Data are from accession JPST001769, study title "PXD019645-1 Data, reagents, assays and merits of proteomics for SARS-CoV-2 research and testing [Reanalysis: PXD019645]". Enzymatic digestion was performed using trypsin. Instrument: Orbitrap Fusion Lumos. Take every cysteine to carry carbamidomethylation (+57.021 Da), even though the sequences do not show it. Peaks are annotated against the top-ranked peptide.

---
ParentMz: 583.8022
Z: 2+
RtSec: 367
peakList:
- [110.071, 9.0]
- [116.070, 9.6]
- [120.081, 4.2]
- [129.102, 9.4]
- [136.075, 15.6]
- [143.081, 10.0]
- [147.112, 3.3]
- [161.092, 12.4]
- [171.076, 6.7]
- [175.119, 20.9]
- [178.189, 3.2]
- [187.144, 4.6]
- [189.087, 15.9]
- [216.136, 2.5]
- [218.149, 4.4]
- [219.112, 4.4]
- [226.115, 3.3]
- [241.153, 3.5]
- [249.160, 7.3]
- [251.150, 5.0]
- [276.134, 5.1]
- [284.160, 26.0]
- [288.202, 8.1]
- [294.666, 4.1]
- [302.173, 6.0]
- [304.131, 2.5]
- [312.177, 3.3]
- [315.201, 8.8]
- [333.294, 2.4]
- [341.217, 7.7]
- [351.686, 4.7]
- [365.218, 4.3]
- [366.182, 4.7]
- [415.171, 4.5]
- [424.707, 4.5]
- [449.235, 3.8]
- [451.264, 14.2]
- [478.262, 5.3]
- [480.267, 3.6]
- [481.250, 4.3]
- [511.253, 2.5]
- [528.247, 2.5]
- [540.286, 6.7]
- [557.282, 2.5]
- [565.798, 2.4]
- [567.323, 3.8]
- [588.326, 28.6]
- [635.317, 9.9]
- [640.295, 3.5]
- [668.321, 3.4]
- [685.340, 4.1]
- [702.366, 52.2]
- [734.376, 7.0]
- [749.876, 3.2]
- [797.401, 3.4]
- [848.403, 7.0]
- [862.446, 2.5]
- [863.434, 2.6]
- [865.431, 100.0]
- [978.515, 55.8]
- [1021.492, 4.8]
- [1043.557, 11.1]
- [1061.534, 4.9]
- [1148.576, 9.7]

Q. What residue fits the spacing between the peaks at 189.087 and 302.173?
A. For a gap of 113.086, the match is leucine or isoleucine (L/I), with residue mass 113.084.

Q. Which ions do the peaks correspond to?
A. Imm-H at 110.071 | Imm-Y at 136.075 | a2 at 161.092 | b2-18 at 171.076 | y1 at 175.119 | b2 at 189.087 | b3-18 at 284.160 | y2 at 288.202 | y4^2 at 294.666 | b3 at 302.173 | y5^2 at 351.686 | internal YNH at 415.171 | y6-17^2 at 424.707 | y3 at 451.264 | y7-17^2 at 481.250 | y8^2 at 540.286 | y4 at 588.326 | y5-17 at 685.340 | y5 at 702.366 | y6-17 at 848.403 | y6 at 865.431 | y7 at 978.515

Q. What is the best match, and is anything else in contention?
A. STLYNHYLR
P(correct): 0.99
Lower-ranked matches: none found